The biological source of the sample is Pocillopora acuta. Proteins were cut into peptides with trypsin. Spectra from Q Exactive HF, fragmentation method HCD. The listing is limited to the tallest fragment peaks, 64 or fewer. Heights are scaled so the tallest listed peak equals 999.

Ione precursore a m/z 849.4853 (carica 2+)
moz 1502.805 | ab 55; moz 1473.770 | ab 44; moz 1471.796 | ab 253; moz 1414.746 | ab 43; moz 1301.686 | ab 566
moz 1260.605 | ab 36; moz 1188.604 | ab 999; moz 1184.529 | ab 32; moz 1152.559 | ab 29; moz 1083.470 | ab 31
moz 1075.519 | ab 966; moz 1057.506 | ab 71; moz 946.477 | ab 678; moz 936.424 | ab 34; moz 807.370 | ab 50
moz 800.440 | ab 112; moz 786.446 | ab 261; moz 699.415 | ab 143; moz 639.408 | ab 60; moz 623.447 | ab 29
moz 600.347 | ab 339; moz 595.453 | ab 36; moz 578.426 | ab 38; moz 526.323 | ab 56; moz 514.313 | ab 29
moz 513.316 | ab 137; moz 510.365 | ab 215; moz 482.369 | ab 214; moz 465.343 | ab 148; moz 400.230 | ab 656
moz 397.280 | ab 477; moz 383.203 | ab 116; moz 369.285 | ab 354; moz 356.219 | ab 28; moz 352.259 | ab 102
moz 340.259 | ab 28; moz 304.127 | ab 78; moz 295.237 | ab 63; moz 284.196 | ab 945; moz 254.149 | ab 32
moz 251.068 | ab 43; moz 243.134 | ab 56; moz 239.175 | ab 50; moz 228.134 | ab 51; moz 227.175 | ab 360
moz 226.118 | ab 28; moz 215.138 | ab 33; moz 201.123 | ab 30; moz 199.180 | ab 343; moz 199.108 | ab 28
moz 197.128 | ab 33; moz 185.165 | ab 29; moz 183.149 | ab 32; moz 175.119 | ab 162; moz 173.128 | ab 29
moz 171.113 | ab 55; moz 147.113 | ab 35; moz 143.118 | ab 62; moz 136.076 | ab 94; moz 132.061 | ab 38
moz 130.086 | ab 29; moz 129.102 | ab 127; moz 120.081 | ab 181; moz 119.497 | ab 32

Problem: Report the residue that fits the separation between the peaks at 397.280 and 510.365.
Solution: Between the peaks lies a gap of 113.085, matching leucine or isoleucine (L/I), for which the residue mass is 113.084.

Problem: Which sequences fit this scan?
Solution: LLGLLLEC(+57.02)SVSLPQR
Confidence in the match: 99%

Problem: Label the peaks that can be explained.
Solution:
y1+	175.12
y3+	400.23
y4+	513.32
y5+	600.35
y6+	699.42
y7+	786.45
y8+	946.48
y9+	1075.52
y10+	1188.60
y11+	1301.69
y13+	1471.80
b2+	227.18
b3+	284.20
b4+	397.28
b5+	510.37
b6+	623.45
y3-NH3+	383.20
y9-H2O+	1057.51
a2+	199.18
a4+	369.29
a5+	482.37
a6+	595.45
internal-LG-CO	143.12
internal-LG	171.11
internal-SL-CO	173.13
internal-SL	201.12
internal-LE-CO	215.14
internal-PQ	226.12
internal-LE	243.13
internal-LLL	340.26
internal-LLE	356.22

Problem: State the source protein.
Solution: Uncharacterized protein (pdam_00009256, A0A3M6UA13, Pocillopora damicornis), residues 21 to 35.

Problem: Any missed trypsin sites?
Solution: No.

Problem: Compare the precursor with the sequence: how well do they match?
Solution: theoretical_mz=849.4846; error=+0.9 ppm.